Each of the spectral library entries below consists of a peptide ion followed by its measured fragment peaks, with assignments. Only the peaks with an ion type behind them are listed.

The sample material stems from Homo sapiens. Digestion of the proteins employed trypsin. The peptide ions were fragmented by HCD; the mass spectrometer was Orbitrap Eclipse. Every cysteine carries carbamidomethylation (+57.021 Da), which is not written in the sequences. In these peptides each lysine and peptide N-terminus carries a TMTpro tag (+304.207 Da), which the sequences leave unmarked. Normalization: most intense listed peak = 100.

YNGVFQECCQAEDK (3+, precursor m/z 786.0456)
120.080  35 <imm F>; 258.108  11 <int. QE>; 276.134  22 <int. FQ>; 289.096  15 <int. CQ>; 305.214  18 <intact tag>;
321.068  7 <int. CC>; 360.133  5 <int. CQA>; 405.176  8 <int. FQE>; 440.282  6 <a1>; 449.126  7 <int. CCQ>;
451.319  44 <y1>; 468.277  20 <b1>; 566.346  39 <y2>; 582.320  16 <b2>; 639.341  61 <b3>;
677.378  8 <y3-H2O>; 695.388  35 <y3>; 710.414  37 <a4>; 721.383  5 <b4-NH3>; 738.409  100 <b4>;
766.425  32 <y4>; 857.482  5 <a5>; 877.459  8 <y5-NH3>; 885.477  35 <b5>; 894.484  5 <y5>;
1013.534  15 <b6>; 1142.577  13 <b7>; 1143.578  13 <b7 isotope>
Est. probability: 99%

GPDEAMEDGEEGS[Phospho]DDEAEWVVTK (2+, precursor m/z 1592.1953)
159.091  14 <imm W>; 245.076  10 <int. DE>; 305.213  30 <intact tag>; 334.240  8 <a1>; 362.235  35 <b1>;
451.319  66 <y1>; 552.366  100 <y2>; 574.314  73 <b3>; 651.435  66 <y3>; 675.362  9 <a4>;
703.357  47 <b4>; 746.398  10 <a5>; 750.502  31 <y4>; 774.393  49 <b5>; 877.442  7 <a6>;
905.433  27 <b6>; 936.582  19 <y5>; 1034.475  22 <b7>; 1065.618  8 <y6>; 1149.501  28 <b8>;
1206.520  8 <b9>; 1335.563  9 <b10>; 1464.602  7 <b11>; 1465.611  11 <b11 isotope>
Est. probability: 99%

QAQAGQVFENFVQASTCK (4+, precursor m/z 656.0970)
120.080  49 <imm F>; 186.087  26 <int. GQ>; 200.102  26 <int. AQ>; 219.148  16 <int. VF-CO>; 228.133  13 <int. QV>;
244.092  12 <int. EN>; 247.144  11 <int. VF>; 257.124  17 <int. QAG>; 262.117  11 <int. NF>; 277.117  22 <int. FE>;
305.214  27 <intact tag>; 306.178  21 <y2++>; 361.185  13 <int. NFV>; 373.150  12 <int. FEN-H2O>; 391.160  32 <int. FEN>;
433.272  100 <b1>; 451.319  93 <y1>; 504.309  47 <b2>; 611.350  77 <y2>; 632.367  96 <b3>;
703.403  41 <b4>; 712.396  30 <y3>; 760.425  36 <b5>; 799.428  32 <y4>; 870.465  31 <y5>;
888.484  59 <b6>; 987.555  22 <b7>; 998.520  13 <y6>; 999.520  14 <y6 isotope>
Est. probability: 99%